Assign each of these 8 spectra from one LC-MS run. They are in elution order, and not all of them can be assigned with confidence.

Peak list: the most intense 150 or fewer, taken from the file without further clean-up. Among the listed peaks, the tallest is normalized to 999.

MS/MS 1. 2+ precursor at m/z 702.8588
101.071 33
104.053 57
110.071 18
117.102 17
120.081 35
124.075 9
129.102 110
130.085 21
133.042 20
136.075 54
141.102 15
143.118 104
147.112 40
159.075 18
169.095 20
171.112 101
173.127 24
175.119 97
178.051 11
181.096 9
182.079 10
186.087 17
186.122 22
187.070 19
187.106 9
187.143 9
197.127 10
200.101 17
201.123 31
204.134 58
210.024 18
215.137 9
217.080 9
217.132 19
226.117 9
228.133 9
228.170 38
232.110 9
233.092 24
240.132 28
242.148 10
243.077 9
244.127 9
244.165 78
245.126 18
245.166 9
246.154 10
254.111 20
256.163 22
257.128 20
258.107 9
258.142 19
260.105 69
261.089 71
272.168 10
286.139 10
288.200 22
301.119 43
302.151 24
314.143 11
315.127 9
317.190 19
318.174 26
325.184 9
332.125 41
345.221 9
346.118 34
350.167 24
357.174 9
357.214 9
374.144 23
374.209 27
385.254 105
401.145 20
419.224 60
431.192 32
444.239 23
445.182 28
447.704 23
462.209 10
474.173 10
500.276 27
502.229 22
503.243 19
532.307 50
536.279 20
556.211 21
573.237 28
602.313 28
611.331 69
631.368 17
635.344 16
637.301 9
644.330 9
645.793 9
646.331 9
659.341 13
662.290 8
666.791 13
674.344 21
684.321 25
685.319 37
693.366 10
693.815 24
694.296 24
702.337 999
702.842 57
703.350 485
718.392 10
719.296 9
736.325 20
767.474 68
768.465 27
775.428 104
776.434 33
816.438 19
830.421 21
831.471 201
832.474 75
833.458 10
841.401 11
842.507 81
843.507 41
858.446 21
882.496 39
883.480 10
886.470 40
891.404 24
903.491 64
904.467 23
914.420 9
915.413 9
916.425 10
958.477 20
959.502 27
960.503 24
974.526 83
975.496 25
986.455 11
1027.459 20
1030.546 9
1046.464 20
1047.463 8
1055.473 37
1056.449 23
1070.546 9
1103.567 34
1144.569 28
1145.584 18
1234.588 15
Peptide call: VC[+57.0215]NAQPVVLM[+15.9949]TR via the M+1 peak (very high, 99%)
Modified residues: carbamidomethylation on C2 and oxidation on M10 | Formula: C58H102N18O18S2 | Theoretical neutral mass: 1402.7061 Da | Order taken from the database: V1-C2, P6-V7, L9-T11
Ion assignments:
101.071 → Imm-Q
104.053 → Imm-M
133.042 → Imm-C(cam)
175.119 → y1
232.110 → a2
260.105 → b2
374.144 → b3
445.182 → b4
536.279 → y4
556.211 → b5-NH3
573.237 → b5
635.344 → y5
767.474 → y7-CH4SO
831.471 → y7
832.474 → y7 iso1
1030.546 → y9

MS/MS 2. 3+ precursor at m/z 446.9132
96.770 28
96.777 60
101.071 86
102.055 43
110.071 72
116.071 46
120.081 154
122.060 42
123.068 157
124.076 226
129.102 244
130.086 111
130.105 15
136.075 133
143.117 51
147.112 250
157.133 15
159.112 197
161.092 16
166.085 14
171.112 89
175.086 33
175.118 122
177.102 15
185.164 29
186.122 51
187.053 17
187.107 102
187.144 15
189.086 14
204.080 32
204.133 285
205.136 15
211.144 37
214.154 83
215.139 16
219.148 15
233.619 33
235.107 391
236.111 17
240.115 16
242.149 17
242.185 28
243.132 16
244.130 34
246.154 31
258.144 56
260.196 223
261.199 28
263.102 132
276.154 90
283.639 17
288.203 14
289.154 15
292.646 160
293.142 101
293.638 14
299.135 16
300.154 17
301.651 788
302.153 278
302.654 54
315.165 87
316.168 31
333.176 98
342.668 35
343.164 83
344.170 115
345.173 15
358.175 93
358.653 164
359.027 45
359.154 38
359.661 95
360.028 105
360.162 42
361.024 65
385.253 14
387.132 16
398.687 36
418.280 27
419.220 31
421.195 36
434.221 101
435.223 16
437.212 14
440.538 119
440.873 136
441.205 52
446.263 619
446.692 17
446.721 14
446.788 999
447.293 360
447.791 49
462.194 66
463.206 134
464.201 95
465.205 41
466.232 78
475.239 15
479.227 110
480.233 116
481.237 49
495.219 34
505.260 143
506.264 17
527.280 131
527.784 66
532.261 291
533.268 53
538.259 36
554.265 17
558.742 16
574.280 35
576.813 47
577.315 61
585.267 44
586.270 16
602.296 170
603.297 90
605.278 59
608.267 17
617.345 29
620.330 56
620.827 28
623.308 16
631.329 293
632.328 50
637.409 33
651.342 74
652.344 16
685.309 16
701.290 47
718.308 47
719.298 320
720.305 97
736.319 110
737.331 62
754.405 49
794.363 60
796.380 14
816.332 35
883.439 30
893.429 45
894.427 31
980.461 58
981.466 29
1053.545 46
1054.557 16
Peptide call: no confident match

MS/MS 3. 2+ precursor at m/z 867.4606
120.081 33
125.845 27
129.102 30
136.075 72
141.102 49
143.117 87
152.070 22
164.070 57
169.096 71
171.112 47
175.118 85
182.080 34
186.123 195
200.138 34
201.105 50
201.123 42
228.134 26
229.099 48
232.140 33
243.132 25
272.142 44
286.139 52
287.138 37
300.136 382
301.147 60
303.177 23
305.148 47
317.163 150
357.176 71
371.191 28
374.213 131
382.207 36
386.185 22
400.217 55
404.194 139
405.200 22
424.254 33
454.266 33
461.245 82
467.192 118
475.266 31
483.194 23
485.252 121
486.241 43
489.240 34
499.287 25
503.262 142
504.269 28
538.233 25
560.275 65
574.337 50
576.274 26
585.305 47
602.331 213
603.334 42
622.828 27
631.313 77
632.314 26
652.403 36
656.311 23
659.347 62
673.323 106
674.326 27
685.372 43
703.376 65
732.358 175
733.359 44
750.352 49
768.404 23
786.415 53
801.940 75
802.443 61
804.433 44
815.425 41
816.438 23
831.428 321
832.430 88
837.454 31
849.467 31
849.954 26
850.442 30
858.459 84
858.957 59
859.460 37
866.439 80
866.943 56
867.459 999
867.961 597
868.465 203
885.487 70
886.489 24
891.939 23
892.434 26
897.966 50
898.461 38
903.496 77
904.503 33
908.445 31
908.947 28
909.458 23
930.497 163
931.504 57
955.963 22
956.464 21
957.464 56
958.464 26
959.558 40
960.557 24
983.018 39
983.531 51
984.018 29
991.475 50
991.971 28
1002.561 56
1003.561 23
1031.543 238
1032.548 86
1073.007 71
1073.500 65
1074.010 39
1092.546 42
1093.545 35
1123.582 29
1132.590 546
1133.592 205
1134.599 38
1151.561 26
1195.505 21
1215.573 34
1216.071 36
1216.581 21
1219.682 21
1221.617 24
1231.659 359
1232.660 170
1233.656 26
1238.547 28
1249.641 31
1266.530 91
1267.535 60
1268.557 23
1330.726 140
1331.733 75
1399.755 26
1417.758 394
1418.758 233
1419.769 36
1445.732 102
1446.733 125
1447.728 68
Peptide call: MK[+57.0215]SVVTTVVTAADAAGR (moderate, 65%); [+57.0215]-MKSVVTTVVTAADAAGR (very low, 10%)
Ion assignments (top candidate):
175.118 → y1
201.123 → VT internal
232.140 → y2
300.136 → b2-NH3
303.177 → y3
317.163 → b2
374.213 → y4
386.185 → b3-H2O
404.194 → b3
405.200 → b3 iso1
475.266 → a4
485.252 → b4-H2O
486.241 → b4-NH3
489.240 → y5
503.262 → b4
504.269 → b4 iso1
560.275 → y6
574.337 → a5
585.305 → b5-NH3
602.331 → b5
603.334 → b5 iso1
631.313 → y7
632.314 → y7 iso1
685.372 → b6-H2O
703.376 → b6
732.358 → y8
733.359 → y8 iso1
786.415 → b7-H2O
801.940 → y16++
802.443 → y16++ iso1
831.428 → y9
832.430 → y9 iso1
858.459 → precursor-H2O++
858.957 → precursor-H2O++ iso1
859.460 → precursor-H2O++ iso2
867.459 → precursor++
867.961 → precursor++ iso1
868.465 → precursor++ iso2
885.487 → b8-H2O
886.489 → b8-H2O iso1
903.496 → b8
904.503 → b8 iso1
930.497 → y10
931.504 → y10 iso1
1002.561 → b9
1003.561 → b9 iso1
1031.543 → y11
1032.548 → y11 iso1
1132.590 → y12
1133.592 → y12 iso1
1134.599 → y12 iso2
1231.659 → y13
1232.660 → y13 iso1
1233.656 → y13 iso2
1330.726 → y14
1331.733 → y14 iso1
1399.755 → y15-H2O
1417.758 → y15
1418.758 → y15 iso1
1419.769 → y15 iso2

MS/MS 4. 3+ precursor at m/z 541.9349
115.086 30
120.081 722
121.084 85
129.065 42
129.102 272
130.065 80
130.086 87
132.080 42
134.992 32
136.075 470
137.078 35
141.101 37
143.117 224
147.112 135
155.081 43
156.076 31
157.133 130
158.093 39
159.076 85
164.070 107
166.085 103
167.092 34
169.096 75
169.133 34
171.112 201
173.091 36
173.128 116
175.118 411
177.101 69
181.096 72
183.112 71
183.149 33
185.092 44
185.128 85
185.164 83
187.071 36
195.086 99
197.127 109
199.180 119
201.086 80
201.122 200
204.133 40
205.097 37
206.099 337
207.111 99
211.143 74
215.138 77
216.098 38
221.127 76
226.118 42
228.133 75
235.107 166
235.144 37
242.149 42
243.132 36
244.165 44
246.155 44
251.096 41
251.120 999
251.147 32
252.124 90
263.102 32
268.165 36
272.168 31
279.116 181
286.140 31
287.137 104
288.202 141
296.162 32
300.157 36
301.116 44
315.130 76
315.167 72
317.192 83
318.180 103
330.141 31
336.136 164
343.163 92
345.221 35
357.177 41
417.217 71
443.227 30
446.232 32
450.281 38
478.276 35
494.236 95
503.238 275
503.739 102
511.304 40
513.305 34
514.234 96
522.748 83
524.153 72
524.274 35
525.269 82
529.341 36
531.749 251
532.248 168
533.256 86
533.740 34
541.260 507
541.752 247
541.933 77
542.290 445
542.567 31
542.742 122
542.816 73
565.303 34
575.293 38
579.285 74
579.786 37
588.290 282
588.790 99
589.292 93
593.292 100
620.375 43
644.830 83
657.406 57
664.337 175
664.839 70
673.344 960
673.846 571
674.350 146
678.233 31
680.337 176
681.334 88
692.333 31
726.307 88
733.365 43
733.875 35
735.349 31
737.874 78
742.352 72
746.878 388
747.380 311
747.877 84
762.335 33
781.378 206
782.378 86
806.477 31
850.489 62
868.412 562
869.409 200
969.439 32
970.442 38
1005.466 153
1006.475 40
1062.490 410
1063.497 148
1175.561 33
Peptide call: no confident match

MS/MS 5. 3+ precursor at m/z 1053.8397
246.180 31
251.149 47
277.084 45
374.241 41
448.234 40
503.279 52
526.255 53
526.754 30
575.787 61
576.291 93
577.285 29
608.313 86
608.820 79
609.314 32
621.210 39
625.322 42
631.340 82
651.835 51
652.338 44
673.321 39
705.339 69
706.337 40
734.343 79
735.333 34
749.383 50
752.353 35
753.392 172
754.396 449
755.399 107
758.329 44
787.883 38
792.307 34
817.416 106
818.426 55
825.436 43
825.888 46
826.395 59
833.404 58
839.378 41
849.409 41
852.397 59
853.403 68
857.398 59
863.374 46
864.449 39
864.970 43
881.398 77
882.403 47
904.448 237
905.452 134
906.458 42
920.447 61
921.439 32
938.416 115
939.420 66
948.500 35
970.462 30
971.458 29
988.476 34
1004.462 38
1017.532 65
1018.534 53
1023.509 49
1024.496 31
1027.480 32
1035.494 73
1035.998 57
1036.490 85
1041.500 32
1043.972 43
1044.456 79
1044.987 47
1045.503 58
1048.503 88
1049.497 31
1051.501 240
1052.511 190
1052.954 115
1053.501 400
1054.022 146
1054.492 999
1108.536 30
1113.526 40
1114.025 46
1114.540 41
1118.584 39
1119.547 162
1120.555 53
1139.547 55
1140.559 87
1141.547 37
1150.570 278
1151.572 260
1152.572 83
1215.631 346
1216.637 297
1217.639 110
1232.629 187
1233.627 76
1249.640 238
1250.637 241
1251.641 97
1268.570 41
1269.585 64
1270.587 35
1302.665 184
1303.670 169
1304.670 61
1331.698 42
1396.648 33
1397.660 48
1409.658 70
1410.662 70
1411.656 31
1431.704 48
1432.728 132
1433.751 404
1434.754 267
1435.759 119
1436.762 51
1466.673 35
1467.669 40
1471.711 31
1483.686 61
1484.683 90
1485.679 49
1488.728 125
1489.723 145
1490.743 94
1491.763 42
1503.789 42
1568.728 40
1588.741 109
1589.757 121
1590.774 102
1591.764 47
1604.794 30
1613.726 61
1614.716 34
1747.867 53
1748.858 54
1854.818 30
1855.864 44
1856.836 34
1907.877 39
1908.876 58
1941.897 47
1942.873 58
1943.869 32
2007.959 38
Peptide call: HLVEEGSEGLVVC[+57.0215]GTTGESPTLSWQEQVK via the M+3 peak (very high, 99%)
Modified residues: carbamidomethylation on C13 | Formula: C135H214N36O49S | Theoretical neutral mass: 3155.5081 Da | Order taken from the database: H1-L2, V3-S7, V28-K29
Ion assignments:
246.180 → y2
251.149 → b2
374.241 → y3
503.279 → y4
526.255 → b10++
526.754 → b10++ iso1
575.787 → b11++
576.291 → b11++ iso1
625.322 → b12++
631.340 → y5
651.835 → y11++
652.338 → y11++ iso1
705.339 → b13++
734.343 → b7-H2O
752.353 → b7
817.416 → y6
818.426 → y6 iso1
825.888 → b16-H2O++
826.395 → b16-H2O++ iso1
853.403 → a8
881.398 → b8
882.403 → b8 iso1
904.448 → y7
905.452 → y7 iso1
906.458 → y7 iso2
938.416 → b9
939.420 → b9 iso1
1017.532 → y8
1018.534 → y8 iso1
1023.509 → a10
1044.987 → y19-NH3++
1051.501 → b10
1052.511 → b10 iso1
1118.584 → y9
1150.570 → b11
1151.572 → b11 iso1
1152.572 → b11 iso2
1215.631 → y10
1216.637 → y10 iso1
1217.639 → y10 iso2
1249.640 → b12
1250.637 → b12 iso1
1251.641 → b12 iso2
1302.665 → y11
1303.670 → y11 iso1
1304.670 → y11 iso2
1409.658 → b13
1410.662 → b13 iso1
1411.656 → b13 iso2
1431.704 → y12
1466.673 → b14
1467.669 → b14 iso1
1471.711 → y13-NH3
1488.728 → y13
1489.723 → y13 iso1
1589.757 → y14
1907.877 → y17
1908.876 → y17 iso1
1941.897 → b19

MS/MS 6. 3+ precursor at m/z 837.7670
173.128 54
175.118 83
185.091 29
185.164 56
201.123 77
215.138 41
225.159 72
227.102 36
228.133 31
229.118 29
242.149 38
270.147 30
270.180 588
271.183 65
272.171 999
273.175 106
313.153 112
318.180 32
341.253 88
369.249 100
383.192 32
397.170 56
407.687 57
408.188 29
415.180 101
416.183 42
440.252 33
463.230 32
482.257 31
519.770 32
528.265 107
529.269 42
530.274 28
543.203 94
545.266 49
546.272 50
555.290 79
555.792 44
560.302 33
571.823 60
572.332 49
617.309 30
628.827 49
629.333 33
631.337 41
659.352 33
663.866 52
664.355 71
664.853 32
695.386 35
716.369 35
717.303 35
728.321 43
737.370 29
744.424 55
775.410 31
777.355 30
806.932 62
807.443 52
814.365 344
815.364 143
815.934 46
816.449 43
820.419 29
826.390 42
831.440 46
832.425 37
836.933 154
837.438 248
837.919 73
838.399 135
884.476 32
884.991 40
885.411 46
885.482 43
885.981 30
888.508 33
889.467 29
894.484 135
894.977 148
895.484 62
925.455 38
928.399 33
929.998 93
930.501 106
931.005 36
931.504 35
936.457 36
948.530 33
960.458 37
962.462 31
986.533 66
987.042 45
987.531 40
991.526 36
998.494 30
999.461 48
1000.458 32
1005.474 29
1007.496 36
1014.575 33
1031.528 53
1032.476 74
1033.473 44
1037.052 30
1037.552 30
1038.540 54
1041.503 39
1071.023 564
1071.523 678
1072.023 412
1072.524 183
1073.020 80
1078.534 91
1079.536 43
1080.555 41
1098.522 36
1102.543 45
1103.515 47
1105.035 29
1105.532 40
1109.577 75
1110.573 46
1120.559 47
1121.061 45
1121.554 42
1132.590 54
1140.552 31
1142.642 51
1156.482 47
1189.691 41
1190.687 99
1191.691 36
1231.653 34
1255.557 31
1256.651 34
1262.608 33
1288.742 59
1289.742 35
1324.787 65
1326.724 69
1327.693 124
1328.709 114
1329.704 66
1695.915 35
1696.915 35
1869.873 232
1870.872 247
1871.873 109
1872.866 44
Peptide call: GVLVPC[+57.0215]LSRPDVIAFAPGDSADPR via the M+2 peak (high, 90%)
Modified residues: carbamidomethylation on C6 | Formula: C110H177N31O34S | Theoretical neutral mass: 2508.2795 Da | Order taken from the database: G1-L3, P5-I13, P17-D19, S20-D22
Ion assignments:
173.128 → LS-CO internal
175.118 → y1
201.123 → LS internal
270.180 → b3
271.183 → b3 iso1
272.171 → y2
273.175 → y2 iso1
341.253 → a4
369.249 → b4
407.687 → y8++
408.188 → y8++ iso1
543.203 → PGDSAD internal
545.266 → y5
546.272 → y5 iso1
695.386 → b13-NH3++
814.365 → y8
815.364 → y8 iso1
885.411 → y9
1032.476 → y10
1033.473 → y10 iso1
1071.023 → y20++
1071.523 → y20++ iso1
1072.023 → y20++ iso2
1072.524 → y20++ iso3
1103.515 → y11
1120.559 → y21++
1121.061 → y21++ iso1
1121.554 → y21++ iso2
1695.915 → b16
1696.915 → b16 iso1

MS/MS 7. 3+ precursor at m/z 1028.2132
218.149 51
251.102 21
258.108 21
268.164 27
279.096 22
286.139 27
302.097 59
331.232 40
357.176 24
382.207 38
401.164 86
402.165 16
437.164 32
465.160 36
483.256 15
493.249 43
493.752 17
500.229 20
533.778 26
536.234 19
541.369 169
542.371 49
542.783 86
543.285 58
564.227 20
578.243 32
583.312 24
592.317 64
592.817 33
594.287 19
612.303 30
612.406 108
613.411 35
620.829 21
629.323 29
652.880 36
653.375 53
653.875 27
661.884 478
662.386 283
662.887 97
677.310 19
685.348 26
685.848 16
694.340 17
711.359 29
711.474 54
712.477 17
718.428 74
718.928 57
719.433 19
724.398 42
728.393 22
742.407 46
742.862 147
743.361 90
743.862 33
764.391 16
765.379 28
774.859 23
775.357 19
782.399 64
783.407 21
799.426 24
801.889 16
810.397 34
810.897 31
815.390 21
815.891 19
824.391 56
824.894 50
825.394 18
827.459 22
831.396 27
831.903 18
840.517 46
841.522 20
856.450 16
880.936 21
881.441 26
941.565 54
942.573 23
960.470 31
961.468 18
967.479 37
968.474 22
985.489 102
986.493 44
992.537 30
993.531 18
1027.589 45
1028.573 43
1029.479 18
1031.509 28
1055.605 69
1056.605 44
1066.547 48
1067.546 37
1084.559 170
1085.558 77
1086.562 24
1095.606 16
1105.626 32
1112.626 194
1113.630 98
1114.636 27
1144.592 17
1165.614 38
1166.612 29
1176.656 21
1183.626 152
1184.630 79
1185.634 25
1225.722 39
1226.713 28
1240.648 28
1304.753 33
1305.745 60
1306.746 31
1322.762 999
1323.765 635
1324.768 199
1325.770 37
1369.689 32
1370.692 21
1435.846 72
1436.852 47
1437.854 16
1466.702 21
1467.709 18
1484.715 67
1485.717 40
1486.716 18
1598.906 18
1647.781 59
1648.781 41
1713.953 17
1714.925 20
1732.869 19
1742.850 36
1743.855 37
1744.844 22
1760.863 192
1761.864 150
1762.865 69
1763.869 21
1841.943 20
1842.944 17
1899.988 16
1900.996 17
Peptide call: EQVK[+57.0215]SLGGEVVGEDYLPLGNTEVAPIIAK (moderate, 75%)
Ion assignments:
218.149 → y2
251.102 → DY-CO internal
258.108 → b2
268.164 → PLG internal
279.096 → DY internal
286.139 → GEV internal
302.097 → GED internal
331.232 → y3
357.176 → b3
382.207 → PLGN internal
401.164 → VGED internal
402.165 → VGED internal iso1
465.160 → GEDY internal
483.256 → PLGNT internal
493.249 → b9++
493.752 → b9++ iso1
533.778 → b10-H2O++
541.369 → y5
542.371 → y5 iso1
542.783 → b10++
543.285 → b10++ iso1
583.312 → b11-H2O++
592.317 → b11++
592.817 → b11++ iso1
612.406 → y6
613.411 → y6 iso1
620.829 → b12++
629.323 → b5
652.880 → y13-H2O++
653.375 → y13-NH3++
653.875 → y13-NH3++ iso1
661.884 → y13++
662.386 → y13++ iso1
662.887 → y13++ iso2
685.348 → b13++
685.848 → b13++ iso1
711.474 → y7
712.477 → y7 iso1
718.428 → y14++
718.928 → y14++ iso1
719.433 → y14++ iso2
724.398 → b6-H2O
742.407 → b6
742.862 → b14++
743.361 → b14++ iso1
743.862 → b14++ iso2
782.399 → b7-NH3
783.407 → b7-NH3 iso1
799.426 → b7
815.390 → b15-H2O++
815.891 → b15-H2O++ iso1
824.391 → b15++
824.894 → b15++ iso1
825.394 → b15++ iso2
840.517 → y8
841.522 → y8 iso1
856.450 → b8
880.936 → b16++
881.441 → b16++ iso1
941.565 → y9
942.573 → y9 iso1
967.479 → b9-H2O
985.489 → b9
986.493 → b9 iso1
1055.605 → y10
1056.605 → y10 iso1
1066.547 → b10-H2O
1067.546 → b10-H2O iso1
1084.559 → b10
1085.558 → b10 iso1
1086.562 → b10 iso2
1095.606 → y11-NH3
1112.626 → y11
1113.630 → y11 iso1
1114.636 → y11 iso2
1165.614 → b11-H2O
1166.612 → b11-H2O iso1
1183.626 → b11
1184.630 → b11 iso1
1185.634 → b11 iso2
1240.648 → b12
1304.753 → y13-H2O
1305.745 → y13-NH3
1306.746 → y13-NH3 iso1
1322.762 → y13
1323.765 → y13 iso1
1324.768 → y13 iso2
1325.770 → y13 iso3
1369.689 → b13
1370.692 → b13 iso1
1435.846 → y14
1436.852 → y14 iso1
1437.854 → y14 iso2
1466.702 → b14-H2O
1467.709 → b14-H2O iso1
1484.715 → b14
1485.717 → b14 iso1
1486.716 → b14 iso2
1598.906 → y15
1647.781 → b15
1648.781 → b15 iso1
1732.869 → a16
1742.850 → b16-H2O
1743.855 → b16-H2O iso1
1744.844 → b16-H2O iso2
1760.863 → b16
1761.864 → b16 iso1
1762.865 → b16 iso2
1763.869 → b16 iso3
1899.988 → y18
1900.996 → y18 iso1

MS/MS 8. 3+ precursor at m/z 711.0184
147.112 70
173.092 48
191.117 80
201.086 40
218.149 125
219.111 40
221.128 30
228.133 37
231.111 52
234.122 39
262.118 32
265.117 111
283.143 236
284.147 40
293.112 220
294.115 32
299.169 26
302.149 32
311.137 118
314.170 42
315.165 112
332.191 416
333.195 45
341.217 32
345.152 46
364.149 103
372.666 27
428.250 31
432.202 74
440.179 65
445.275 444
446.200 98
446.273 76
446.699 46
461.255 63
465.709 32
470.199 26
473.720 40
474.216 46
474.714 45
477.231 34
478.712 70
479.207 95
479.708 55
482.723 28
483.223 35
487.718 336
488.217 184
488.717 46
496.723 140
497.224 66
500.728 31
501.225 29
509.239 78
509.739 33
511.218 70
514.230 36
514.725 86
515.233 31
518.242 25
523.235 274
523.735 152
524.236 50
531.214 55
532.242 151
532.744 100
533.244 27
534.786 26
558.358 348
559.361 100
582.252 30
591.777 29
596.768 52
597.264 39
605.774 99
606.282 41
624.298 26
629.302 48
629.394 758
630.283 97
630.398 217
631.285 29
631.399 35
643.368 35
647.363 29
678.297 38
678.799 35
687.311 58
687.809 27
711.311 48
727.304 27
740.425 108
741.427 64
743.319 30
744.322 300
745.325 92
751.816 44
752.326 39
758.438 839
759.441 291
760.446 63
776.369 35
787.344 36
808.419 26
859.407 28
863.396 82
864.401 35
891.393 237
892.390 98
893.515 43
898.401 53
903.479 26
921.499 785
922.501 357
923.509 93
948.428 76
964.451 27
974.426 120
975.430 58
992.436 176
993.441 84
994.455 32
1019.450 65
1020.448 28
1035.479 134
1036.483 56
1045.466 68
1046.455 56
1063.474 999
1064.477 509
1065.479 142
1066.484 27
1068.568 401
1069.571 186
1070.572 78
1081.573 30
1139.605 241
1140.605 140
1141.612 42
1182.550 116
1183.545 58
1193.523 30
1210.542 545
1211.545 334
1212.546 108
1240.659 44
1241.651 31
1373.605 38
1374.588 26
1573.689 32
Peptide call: none found

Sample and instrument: Sample conditions: organism: Synechococcus; treatment: cyanophage infection. The protease here was trypsin. Data were collected with HCD fragmentation on Q Exactive.